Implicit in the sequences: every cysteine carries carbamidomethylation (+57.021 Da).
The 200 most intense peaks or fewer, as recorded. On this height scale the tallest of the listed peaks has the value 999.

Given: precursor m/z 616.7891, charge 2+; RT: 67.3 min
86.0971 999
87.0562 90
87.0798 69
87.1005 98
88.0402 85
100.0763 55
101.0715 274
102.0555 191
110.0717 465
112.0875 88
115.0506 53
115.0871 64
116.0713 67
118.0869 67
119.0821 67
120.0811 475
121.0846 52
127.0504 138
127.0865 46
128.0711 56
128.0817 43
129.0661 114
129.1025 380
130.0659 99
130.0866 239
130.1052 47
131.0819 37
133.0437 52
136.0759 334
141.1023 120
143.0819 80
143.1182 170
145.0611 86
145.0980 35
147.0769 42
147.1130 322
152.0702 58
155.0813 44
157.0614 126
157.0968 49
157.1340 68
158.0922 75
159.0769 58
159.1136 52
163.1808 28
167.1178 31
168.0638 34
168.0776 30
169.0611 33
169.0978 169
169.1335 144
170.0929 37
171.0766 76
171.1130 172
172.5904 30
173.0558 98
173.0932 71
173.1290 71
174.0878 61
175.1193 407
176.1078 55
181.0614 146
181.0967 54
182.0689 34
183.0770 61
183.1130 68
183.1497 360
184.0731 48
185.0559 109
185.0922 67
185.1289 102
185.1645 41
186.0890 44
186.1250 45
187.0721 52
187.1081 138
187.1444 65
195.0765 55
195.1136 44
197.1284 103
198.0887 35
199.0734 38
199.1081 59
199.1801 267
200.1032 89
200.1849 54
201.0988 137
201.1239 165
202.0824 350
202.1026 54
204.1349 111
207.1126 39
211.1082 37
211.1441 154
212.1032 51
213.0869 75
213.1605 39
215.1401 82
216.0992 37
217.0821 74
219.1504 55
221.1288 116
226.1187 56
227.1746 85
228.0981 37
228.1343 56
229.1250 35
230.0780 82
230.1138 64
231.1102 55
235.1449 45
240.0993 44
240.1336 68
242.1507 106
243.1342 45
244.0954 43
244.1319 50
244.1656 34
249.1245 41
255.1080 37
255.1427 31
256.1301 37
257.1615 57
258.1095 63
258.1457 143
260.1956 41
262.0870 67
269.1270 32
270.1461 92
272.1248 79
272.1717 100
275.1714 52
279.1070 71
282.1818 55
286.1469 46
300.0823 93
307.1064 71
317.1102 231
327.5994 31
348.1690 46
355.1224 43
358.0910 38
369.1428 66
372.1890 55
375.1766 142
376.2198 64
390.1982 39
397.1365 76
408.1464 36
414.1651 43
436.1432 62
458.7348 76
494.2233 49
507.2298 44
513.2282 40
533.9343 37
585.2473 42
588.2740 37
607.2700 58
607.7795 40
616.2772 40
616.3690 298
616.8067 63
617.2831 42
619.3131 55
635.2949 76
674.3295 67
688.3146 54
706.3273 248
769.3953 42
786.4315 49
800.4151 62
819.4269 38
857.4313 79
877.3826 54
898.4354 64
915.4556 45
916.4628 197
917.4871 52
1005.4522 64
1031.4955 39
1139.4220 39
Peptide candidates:
1) SNDPIAQNW(diox)R (85%)
Mods: dioxidation on W9
Chemical formula: C51H77N17O19
Calculated monoisotopic mass: 1231.5582 Da
Mass error: +4.4 ppm
Cleavages seen: 7 of 9
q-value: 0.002
Source protein: Uncharacterized protein K12H4.5 (K12H4.5, P34526)
Organism: Caenorhabditis elegans
Residues the ladder does not order: S1-N2, N8-W9
Peak annotations:
86.0971: immonium L/I
87.0562: immonium N
87.1005: immonium L/I isotope
88.0402: immonium D
101.0715: immonium Q
112.0875: immonium R-NH3
158.0922: y1-NH3
174.0878: a2
175.1193: y1
184.0731: b2-H2O
185.0559: b2-NH3
202.0824: b2
282.1818: internal-PIA
300.0823: b3-NH3
317.1102: b3
375.1766: y2-H2O
397.1365: b4-NH3
414.1651: b4
458.7348: y7^2
507.2298: y3
607.7795: prec-H2O^2
617.2831: y4-H2O
635.2949: y4
706.3273: y5
916.4628: y7
1031.4955: y8

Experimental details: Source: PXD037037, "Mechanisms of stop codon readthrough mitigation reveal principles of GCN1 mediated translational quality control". Species listed for the study: Caenorhabditis elegans and Homo sapiens. Digestion protease: trypsin. Mass spectrometer: Q Exactive HF. Fragmentation method: HCD.